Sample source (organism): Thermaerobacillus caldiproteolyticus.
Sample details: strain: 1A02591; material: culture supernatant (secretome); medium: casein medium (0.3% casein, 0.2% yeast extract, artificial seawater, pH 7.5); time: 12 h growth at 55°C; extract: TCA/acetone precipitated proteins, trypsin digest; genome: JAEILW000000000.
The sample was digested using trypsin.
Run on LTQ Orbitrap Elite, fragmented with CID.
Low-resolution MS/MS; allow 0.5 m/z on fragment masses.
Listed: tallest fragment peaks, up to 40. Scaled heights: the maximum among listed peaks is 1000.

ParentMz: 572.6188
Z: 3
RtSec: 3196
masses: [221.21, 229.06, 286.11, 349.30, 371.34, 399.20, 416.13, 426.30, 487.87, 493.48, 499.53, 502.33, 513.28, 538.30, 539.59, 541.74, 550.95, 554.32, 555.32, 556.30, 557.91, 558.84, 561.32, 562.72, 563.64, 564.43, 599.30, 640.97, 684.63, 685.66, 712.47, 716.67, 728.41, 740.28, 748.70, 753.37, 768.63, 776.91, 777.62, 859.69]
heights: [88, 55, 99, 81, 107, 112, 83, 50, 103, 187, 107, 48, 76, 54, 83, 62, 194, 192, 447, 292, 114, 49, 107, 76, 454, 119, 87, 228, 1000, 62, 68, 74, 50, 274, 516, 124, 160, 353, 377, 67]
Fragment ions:
b2: 221.21
b3: 349.30
y3-NH3: 371.34
b8-H2O 2+: 426.30
y14 3+: 499.53
y12 2+: 640.97
y13 2+: 684.63
b14-H2O 2+: 712.47
y7: 716.67
y14 2+: 748.70
y15 2+: 776.91
Peptide call: YGQSFQASMGAEAIKK - probable, 90%
Modifications: none
Chemical formula: C75H118N20O24S
Precursor error: -0.2 ppm
Bonds covered: 5 of 15
Observed mass: 1714.835 Da
Stretches of unproven order: F5-M9, G10-K16